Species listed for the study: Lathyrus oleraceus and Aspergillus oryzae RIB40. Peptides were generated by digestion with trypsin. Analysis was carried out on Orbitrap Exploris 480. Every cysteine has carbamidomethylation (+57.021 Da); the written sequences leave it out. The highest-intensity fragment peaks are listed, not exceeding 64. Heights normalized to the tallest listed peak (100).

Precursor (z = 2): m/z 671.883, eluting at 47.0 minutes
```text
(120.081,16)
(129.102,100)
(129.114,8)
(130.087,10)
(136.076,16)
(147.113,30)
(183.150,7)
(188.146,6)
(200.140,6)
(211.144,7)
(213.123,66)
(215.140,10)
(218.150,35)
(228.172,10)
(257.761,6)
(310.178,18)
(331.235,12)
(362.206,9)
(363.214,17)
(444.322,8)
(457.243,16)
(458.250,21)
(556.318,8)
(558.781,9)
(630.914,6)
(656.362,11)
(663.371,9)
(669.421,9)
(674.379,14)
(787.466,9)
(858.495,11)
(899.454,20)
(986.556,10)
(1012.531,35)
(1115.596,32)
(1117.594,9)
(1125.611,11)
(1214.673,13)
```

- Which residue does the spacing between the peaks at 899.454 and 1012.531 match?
  The spacing of 113.077 matches leucine or isoleucine (L/I), whose residue mass is 113.084.

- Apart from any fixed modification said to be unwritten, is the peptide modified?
  No modification to report.

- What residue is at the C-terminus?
  Lysine, written K.

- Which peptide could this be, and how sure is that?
  KVEQAIDDIIAK, 99%

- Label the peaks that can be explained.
  - y1-H2O+, 129.102
- y1-NH3+, 130.087
- y1+, 147.113
- y2-H2O+, 200.140
- b2-NH3+, 211.144
- y2+, 218.150
- b2+, 228.172
- y3+, 331.235
- y4+, 444.322
- b5+, 556.318
- y6-H2O+, 656.362
- precursor-NH3++, 663.371
- y6+, 674.379
- y7+, 787.466
- y8+, 858.495
- b8+, 899.454
- y9+, 986.556
- b9+, 1012.531
- y10+, 1115.596
- b10+, 1125.611
- y11+, 1214.673

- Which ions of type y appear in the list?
  y1, y2, y3, y4, y6, y7, y8, y9, y10 and y11.

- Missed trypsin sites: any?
  Number missed: 1, directly after K1.

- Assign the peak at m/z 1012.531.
  Ion b9+ is the peak at m/z 1012.531: the first 9 residues (KVEQAIDDI), charge 1+.